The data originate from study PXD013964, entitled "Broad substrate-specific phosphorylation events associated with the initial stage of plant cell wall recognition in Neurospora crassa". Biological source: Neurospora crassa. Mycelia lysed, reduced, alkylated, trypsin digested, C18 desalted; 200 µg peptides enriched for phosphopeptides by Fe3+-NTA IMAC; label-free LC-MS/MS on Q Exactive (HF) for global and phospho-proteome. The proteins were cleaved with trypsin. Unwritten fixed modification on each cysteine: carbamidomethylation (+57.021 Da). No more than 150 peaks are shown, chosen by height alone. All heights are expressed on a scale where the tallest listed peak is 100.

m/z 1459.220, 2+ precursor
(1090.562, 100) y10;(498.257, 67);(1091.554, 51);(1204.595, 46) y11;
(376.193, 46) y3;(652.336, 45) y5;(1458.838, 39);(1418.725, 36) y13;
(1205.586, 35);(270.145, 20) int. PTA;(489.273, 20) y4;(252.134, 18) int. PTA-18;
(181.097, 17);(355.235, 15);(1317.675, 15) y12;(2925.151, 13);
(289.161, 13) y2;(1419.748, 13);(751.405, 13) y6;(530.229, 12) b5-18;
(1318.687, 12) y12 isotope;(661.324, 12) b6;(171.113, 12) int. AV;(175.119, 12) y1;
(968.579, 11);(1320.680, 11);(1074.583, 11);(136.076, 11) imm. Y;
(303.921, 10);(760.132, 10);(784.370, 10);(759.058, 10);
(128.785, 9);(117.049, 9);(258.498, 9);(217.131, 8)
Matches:
  DYPTAIDFYTQALTLNPGNAVYLSNR - good
PTMs: none
Chemical formula: C132H197N33O42
Explained intensity: 55%
Bonds covered: 11 of 25
From protein: Hsc70 cochaperone (NCU10273, A7UWE4)
Taxon: Neurospora crassa
Order taken from the database: D1-I6, D7-L13, P17-A20